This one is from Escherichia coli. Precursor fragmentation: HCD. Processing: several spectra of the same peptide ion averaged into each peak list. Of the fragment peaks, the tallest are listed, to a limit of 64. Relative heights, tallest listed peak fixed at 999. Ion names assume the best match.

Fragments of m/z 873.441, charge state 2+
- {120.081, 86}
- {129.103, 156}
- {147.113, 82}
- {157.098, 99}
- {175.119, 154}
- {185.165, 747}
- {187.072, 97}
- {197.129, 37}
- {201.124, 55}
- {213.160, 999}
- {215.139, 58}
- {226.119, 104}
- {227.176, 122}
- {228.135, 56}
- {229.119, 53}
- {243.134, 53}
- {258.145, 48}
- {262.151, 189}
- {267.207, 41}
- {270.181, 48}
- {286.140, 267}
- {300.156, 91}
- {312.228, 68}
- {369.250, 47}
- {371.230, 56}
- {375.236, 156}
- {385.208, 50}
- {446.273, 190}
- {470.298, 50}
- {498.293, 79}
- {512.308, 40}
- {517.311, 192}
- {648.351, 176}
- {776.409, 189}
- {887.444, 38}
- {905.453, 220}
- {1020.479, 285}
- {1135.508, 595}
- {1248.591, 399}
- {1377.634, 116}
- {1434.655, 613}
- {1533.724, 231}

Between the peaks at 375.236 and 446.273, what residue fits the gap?
The peaks are 71.037 apart, matching alanine (A) with residue mass 71.037.

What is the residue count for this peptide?
Residue count: 16.

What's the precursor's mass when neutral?
Evaluating 2 × (m/z − 1.00728) gives 1744.867 Da.

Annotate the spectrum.
internal-VG-CO (129.103), internal-VG (157.098), y1 (175.119), a2 (185.165), internal-GE (187.072), internal-LS (201.124), b2 (213.160), internal-EL-CO (215.139), internal-LD (229.119), internal-EL (243.134), y2 (262.151), internal-LVG (270.181), internal-VGE (286.140), internal-GEL (300.156), b3 (312.228), b4 (369.250), y3 (375.236), y4 (446.273), a5 (470.298), b5 (498.293), y5 (517.311), y6 (648.351), y7 (776.409), y8-H2O (887.444), y8 (905.453), y9 (1020.479), y10 (1135.508), y11 (1248.591), y12 (1377.634), y13 (1434.655), y14 (1533.724)

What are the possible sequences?
VLVGELDDEQMAALSR - very strong, 99%

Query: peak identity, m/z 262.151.
m/z 262.151 is labelled y2, which refers to the last 2 residues (SR), charge 1+.

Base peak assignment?
m/z 213.160 is labelled b2, which refers to the first 2 residues (VL), charge 1+.

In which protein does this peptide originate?
Protein SopB (sopB, P62558), residues 135 to 150.